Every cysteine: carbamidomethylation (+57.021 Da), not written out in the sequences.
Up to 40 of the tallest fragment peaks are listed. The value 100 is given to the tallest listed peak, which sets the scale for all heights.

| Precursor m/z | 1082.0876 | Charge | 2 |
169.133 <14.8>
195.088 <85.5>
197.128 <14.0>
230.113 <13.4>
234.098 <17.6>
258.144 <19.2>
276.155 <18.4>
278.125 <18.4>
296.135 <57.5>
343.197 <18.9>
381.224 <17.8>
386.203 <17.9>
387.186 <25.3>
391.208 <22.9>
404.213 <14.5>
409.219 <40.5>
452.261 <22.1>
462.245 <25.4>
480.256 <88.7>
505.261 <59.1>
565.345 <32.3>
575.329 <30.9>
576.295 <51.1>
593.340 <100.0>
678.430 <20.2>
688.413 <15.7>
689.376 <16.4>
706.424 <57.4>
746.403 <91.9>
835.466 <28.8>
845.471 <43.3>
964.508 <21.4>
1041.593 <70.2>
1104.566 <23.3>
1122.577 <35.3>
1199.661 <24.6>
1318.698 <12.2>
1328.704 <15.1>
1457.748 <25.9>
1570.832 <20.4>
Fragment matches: 169.133 internal-PV-28 | 195.088 b2 | 197.128 internal-PV | 230.113 internal-TQ | 258.144 y2-18 | 276.155 y2 | 278.125 b3-18 | 296.135 b3 | 343.197 internal-GTIA | 381.224 a4 | 386.203 y3-18 | 387.186 y3-17 | 391.208 b4-18 | 404.213 y3 | 409.219 b4 | 452.261 a5 | 462.245 b5-18 | 480.256 b5 | 505.261 y4 | 565.345 a6 | 575.329 b6-18 | 576.295 y5 | 593.340 b6 | 678.430 a7 | 688.413 b7-18 | 689.376 y6 | 706.424 b7 | 746.403 y7 | 835.466 b8 | 845.471 y8 | 964.508 b9 | 1041.593 y10 | 1104.566 b11-18 | 1122.577 b11 | 1199.661 y12 | 1318.698 b13 | 1328.704 y13 | 1457.748 y14 | 1570.832 y15
Ranked matches:
- HGTIALIEEGTPVVGLATQEK - 99%
Precursor mass error: +1.1 ppm | Backbone bonds with an ion: 16 of 20 | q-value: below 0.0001 | Order not fixed by the main ion series: H1-G2, G10-T11, P12-V13, E20-K21

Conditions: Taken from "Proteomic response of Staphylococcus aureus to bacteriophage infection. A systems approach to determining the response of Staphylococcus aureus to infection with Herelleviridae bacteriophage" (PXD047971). Taxonomy: Staphylococcus aureus. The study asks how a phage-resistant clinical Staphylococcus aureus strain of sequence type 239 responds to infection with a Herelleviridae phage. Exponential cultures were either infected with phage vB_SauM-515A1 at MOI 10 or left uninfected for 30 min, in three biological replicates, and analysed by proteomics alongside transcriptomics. enzyme=trypsin. Source instrument: Q Exactive HF.